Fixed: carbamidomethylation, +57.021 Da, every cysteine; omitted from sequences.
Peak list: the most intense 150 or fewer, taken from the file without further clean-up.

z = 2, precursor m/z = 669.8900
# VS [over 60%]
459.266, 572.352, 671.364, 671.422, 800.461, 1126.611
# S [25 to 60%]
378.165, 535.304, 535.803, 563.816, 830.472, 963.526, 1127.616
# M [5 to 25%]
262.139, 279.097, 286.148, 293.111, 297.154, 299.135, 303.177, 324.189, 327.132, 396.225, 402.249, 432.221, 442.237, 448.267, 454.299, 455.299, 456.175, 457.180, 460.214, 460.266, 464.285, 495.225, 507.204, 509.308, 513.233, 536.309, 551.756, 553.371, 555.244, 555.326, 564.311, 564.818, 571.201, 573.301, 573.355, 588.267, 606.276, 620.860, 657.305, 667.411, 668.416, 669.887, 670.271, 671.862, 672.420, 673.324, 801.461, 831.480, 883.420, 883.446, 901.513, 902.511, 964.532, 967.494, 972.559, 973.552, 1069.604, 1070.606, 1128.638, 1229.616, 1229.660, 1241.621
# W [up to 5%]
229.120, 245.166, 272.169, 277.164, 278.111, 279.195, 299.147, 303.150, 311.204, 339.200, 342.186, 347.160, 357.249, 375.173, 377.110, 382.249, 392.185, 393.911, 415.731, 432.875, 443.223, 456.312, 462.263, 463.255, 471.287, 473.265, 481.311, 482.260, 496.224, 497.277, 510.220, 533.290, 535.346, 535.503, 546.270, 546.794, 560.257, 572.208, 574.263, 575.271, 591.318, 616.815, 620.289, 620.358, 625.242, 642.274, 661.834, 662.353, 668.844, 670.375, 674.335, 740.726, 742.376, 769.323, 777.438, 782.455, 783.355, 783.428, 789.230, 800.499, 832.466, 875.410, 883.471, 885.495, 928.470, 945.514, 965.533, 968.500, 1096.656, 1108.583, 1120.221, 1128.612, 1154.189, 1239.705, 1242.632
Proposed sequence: VLGPAAYNVPLPK (near certain)
PTMs: none
Calculated mass: 1337.7707 Da
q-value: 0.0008
Organism: Homo sapiens
Observed mass: 1337.765 Da
Peptide ends: one end was not made by the enzyme
Annotation: 357.249 is y(3); 454.299 is y(4); 553.371 is y(5); 667.411 is y(6); 830.472 is y(7); 901.513 is y(8); 972.559 is y(9); 1069.604 is y(10); 535.304 is y(10)²⁺; 563.816 is y(11)²⁺; 1239.705 is y(12); 620.358 is y(12)²⁺; 509.308 is b(6); 481.311 is a(6); 669.887 is parent²⁺; 297.154 is int GPAA; 339.200 is int LGPA; 455.299 is y(4) 13C; 535.803 is y(10)²⁺ 13C; 536.309 is y(10)²⁺ 13C2; 620.860 is y(12)²⁺ 13C; 668.416 is y(6) 13C; 831.480 is y(7) 13C; 902.511 is y(8) 13C; 1070.606 is y(10) 13C

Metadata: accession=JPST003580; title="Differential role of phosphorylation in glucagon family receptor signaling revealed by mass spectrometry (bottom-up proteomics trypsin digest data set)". The analysed material came from Homo sapiens. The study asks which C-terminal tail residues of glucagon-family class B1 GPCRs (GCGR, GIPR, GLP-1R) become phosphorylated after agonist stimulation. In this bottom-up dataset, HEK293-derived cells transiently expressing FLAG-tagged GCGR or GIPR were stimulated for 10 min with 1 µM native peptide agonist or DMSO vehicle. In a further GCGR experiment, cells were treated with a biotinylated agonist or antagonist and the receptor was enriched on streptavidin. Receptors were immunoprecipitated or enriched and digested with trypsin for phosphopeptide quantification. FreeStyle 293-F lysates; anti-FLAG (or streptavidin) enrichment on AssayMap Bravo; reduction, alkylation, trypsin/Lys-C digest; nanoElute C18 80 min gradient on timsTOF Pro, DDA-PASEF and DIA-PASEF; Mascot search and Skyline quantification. Recorded for this sample: strain: FreeStyle 293-F; material: cells; treatment: biotinylated GCGR agonist; dose: 1 µM; time: 10 min. The protease used was trypsin.